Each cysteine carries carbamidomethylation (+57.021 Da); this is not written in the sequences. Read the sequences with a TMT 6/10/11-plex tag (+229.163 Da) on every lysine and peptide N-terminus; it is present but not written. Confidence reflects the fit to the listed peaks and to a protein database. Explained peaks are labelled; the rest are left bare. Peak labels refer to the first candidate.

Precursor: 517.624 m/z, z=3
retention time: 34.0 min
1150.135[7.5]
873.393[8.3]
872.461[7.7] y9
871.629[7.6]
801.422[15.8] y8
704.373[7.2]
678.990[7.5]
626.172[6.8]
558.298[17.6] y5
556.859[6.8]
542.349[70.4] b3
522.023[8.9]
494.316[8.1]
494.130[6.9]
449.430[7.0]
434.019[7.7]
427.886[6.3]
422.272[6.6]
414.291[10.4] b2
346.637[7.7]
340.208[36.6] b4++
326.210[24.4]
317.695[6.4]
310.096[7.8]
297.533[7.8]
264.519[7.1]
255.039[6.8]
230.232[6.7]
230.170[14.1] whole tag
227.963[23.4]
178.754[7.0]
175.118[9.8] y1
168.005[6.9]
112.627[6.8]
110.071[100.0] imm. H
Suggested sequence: LAQHAAATPGQTR
Match probability: 0.99
Molecular formula: C63[13C]4H112N21[15N]O20
Explained intensity: 56%
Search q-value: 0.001
Protein match: LD45221p (mi, Q9W1N8)
Observed mass: 1549.850 Da
Residues the ladder does not order: L1-A2, A6-T8, P9-T12

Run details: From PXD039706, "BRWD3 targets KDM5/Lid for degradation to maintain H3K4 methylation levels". The origin of the sample is Drosophila melanogaster. Recorded for this sample: material: embryos; time: 18-24 h after egg laying; extract: anti-HA immunoprecipitation; mixed conditions: BRWD3-HA IP and Oregon-R control IP, 3 replicates each. Digestion enzyme: trypsin. Spectra from Orbitrap Fusion, fragmentation method HCD.